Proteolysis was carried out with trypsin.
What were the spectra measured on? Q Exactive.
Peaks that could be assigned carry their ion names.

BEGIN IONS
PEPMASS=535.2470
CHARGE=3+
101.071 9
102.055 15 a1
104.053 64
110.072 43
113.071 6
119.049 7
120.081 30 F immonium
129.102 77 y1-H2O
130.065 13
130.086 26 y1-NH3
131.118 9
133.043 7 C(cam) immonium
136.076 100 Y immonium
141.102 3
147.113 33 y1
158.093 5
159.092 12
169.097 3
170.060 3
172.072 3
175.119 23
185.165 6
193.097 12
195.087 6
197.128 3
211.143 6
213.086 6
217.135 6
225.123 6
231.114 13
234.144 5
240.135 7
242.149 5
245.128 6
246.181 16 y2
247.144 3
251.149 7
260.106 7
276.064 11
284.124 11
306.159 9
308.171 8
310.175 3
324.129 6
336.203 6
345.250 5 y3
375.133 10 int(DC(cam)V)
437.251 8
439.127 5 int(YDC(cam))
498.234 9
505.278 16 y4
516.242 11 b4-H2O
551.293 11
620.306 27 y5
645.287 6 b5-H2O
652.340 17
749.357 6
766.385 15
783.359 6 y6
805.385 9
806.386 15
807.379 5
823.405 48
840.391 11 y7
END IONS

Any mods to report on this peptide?
Yes, modified as follows: carbamidomethylation on C10.

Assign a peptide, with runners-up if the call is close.
EFKEETGYDC(cam)VVK
ID confidence: 99%